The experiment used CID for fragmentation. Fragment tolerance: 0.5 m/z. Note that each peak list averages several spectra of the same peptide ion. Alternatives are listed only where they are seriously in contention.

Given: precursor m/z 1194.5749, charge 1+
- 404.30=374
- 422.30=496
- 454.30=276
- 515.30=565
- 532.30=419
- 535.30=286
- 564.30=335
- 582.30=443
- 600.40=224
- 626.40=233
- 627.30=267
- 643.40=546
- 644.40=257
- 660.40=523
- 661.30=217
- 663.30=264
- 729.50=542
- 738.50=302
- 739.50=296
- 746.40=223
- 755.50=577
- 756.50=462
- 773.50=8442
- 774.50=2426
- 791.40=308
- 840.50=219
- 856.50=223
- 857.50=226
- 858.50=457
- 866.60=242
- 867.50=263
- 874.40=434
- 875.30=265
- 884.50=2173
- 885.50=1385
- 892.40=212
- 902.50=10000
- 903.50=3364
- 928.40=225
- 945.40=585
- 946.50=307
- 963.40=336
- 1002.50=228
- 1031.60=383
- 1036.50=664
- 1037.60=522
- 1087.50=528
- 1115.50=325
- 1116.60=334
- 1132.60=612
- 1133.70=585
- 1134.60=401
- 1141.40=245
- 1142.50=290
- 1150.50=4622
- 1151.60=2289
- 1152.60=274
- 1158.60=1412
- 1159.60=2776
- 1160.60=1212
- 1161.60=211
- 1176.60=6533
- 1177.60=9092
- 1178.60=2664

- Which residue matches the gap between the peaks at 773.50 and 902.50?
  The distance between the peaks is 129.00, which fits the residue mass of glutamate (E), 129.04.

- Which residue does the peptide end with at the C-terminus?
  The residue is arginine (R).

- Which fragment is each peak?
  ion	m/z
y7	773.50
y8 +E	902.50
y8-18	884.50
parent-18	1176.60
parent-17	1177.60
y7 M+1	774.50
y8-18 M+1	885.50
y8 M+1	903.50

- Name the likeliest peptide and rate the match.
  YEELQQTAGR (confidence 0.99)